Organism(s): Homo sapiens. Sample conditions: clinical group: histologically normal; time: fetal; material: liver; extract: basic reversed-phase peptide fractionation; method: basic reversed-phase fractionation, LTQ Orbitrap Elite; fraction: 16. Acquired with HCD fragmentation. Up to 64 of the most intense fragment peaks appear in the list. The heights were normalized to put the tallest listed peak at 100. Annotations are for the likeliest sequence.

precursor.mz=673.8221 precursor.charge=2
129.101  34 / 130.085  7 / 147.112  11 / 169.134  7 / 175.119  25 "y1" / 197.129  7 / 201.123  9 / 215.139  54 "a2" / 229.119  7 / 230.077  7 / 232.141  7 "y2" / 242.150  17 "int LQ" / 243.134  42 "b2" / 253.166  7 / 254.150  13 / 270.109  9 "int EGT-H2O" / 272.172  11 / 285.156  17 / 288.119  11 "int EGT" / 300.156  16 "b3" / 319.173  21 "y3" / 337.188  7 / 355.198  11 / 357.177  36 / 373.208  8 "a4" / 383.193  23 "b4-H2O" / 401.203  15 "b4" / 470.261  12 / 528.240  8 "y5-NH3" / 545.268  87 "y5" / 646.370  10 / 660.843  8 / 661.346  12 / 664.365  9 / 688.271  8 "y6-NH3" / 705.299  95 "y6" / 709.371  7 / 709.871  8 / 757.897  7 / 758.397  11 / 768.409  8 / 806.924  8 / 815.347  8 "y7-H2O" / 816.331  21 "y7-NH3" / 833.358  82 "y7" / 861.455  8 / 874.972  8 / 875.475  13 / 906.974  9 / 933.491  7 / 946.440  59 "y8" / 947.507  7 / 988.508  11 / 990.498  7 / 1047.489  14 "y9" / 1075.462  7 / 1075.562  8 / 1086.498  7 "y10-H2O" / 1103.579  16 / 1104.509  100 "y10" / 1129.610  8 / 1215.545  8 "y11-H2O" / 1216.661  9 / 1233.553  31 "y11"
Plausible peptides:
1. IEGTLQC[Carbamidomethyl]PESGR, very strong
Elemental formula: C54H91N17O21S
Calculated mass: 1345.6296 Da
Matched intensity: 65%
Backbone bonds with an ion: 10 of 11
Protein match: Multifunctional methyltransferase subunit TRM112-like protein (TRMT112, Q9UI30)
Species: Homo sapiens
Precursor neutral mass: 1345.630 Da
Residues the ladder does not order: P8-E9